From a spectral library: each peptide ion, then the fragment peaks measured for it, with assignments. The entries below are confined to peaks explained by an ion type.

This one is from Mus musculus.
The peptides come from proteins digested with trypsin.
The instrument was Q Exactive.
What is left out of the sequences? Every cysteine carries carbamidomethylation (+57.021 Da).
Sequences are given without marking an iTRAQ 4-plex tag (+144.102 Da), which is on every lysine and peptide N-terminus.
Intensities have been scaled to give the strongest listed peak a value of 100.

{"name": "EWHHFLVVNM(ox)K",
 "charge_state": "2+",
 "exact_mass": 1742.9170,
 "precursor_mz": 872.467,
 "ms2": [[110.071, 100, "imm H"], [145.109, 74, "whole tag"], [159.092, 21, "imm W"], [246.156, 25, "a1"], [274.152, 79, "b1"], [291.215, 65, "y1"], [360.227, 13, "int. FLV"], [374.251, 69, "y2-CH4SO"], [398.219, 27, "int. HFL"], [422.193, 13, "int. HHF"], [432.237, 14, "a2"], [460.231, 69, "b2"], [488.295, 83, "y3-CH4SO"], [497.286, 23, "y7-NH3^2"], [569.295, 81, "a3"], [587.363, 74, "y4-CH4SO"], [597.291, 74, "b3"], [686.431, 45, "y5-CH4SO"], [706.355, 45, "a4"], [734.349, 50, "b4"], [799.516, 48, "y6-CH4SO"], [853.424, 17, "a5"], [881.415, 30, "b5"], [946.584, 43, "y7-CH4SO"], [994.498, 25, "b6"], [1083.644, 32, "y8-CH4SO"], [1093.568, 19, "b7"]]}
How sure: 99%

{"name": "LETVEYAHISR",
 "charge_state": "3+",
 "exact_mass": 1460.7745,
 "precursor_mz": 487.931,
 "ms2": [[102.055, 17, "imm E"], [110.071, 69, "imm H"], [136.076, 100, "imm Y"], [145.108, 49, "whole tag"], [158.092, 11, "y1-NH3"], [173.128, 9, "int. TV-CO"], [175.119, 48, "y1"], [201.123, 8, "int. TV"], [209.103, 19, "int. AH"], [223.155, 23, "int. HI-CO"], [245.124, 10, "y2-NH3"], [251.150, 17, "int. HI"], [256.651, 49, "y4^2"], [258.193, 15, "b1"], [262.151, 33, "y2"], [292.172, 9, "y5^2"], [322.187, 12, "int. AHI"], [372.167, 11, "int. YAH"], [375.235, 66, "y3"], [387.236, 27, "b2"], [470.273, 51, "b3-H2O"], [495.266, 8, "y4-NH3"], [512.294, 61, "y4"], [559.358, 11, "a4"], [569.341, 33, "b4-H2O"], [583.331, 46, "y5"], [587.353, 29, "b4"], [716.395, 66, "b5"], [746.396, 31, "y6"], [875.437, 20, "y7"], [879.457, 10, "b6"], [1075.553, 6, "y9"]]}
How sure: 99%